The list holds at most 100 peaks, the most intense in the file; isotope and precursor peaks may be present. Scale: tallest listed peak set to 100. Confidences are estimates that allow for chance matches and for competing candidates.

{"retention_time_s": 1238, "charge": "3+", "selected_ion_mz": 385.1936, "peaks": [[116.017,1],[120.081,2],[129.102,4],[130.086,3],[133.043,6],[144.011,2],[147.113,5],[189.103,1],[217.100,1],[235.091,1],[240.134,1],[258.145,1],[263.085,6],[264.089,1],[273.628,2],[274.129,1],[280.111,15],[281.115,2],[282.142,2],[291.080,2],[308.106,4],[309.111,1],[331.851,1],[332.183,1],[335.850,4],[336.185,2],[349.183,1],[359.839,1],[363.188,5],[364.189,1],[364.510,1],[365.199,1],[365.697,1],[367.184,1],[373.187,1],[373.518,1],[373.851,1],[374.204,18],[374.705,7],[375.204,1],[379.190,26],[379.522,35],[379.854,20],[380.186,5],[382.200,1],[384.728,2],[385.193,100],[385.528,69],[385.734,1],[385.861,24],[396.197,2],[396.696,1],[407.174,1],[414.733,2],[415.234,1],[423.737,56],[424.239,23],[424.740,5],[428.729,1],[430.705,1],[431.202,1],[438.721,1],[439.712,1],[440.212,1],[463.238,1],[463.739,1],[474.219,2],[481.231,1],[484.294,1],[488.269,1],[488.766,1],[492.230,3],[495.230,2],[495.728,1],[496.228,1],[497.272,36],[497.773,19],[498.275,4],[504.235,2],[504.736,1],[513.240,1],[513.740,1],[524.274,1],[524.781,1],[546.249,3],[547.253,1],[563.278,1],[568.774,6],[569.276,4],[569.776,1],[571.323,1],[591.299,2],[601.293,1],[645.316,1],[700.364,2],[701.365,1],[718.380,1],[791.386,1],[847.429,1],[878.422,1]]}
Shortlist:
- C(cam)FVRVESEK | 99%
Elemental formula: C49H80N14O16S
Precursor mass error: -0.7 ppm
Bond coverage: 8 of 8
Order not fixed by the main ion series: none
Marked peaks:
m/z 147.113: y1
m/z 363.188: y3
m/z 492.230: y4
m/z 591.299: y5
m/z 374.204: y6++
m/z 423.737: y7++
m/z 497.272: y8++
m/z 331.851: y8+++
m/z 308.106: b2
m/z 407.174: b3
m/z 563.278: b4
m/z 282.142: b4++
m/z 791.386: b6
m/z 396.197: b6++
m/z 878.422: b7
m/z 439.712: b7++
m/z 504.235: b8++
m/z 129.102: y1-H2O
m/z 130.086: y1-NH3
m/z 258.145: y2-H2O
m/z 474.219: y4-H2O
m/z 365.199: y6-H2O++
m/z 414.733: y7-H2O++
m/z 488.269: y8-H2O++
m/z 546.249: b4-NH3
m/z 273.628: b4-NH3++
m/z 645.316: b5-NH3
m/z 430.705: b7-H2O++
m/z 431.202: b7-NH3++
m/z 495.230: b8-H2O++
m/z 133.043: a1
m/z 280.111: a2
m/z 379.190: precursor-H2O+++
m/z 379.522: precursor-NH3+++
m/z 385.193: precursor+++
m/z 120.081: F immonium
m/z 274.129: b4-NH3++ 13C
m/z 281.115: a2 13C
m/z 309.111: b2 13C
m/z 332.183: y8+++ 13C
m/z 364.189: y3 13C
m/z 365.697: y6-H2O++ 13C
m/z 374.705: y6++ 13C
m/z 375.204: y6++ 13C2
m/z 379.854: precursor-NH3+++ 13C
m/z 380.186: precursor-NH3+++ 13C2
m/z 385.528: precursor+++ 13C
m/z 385.861: precursor+++ 13C2
m/z 396.696: b6++ 13C
m/z 415.234: y7-H2O++ 13C
m/z 424.239: y7++ 13C
m/z 424.740: y7++ 13C2
m/z 440.212: b7++ 13C
m/z 488.766: y8-H2O++ 13C
m/z 495.728: b8-H2O++ 13C
m/z 496.228: b8-H2O++ 13C2
m/z 497.773: y8++ 13C
m/z 498.275: y8++ 13C2
m/z 504.736: b8++ 13C
m/z 547.253: b4-NH3 13C

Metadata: Sample conditions: run type: standard. Ions fragmented via HCD. The sample consists of synthetic peptides.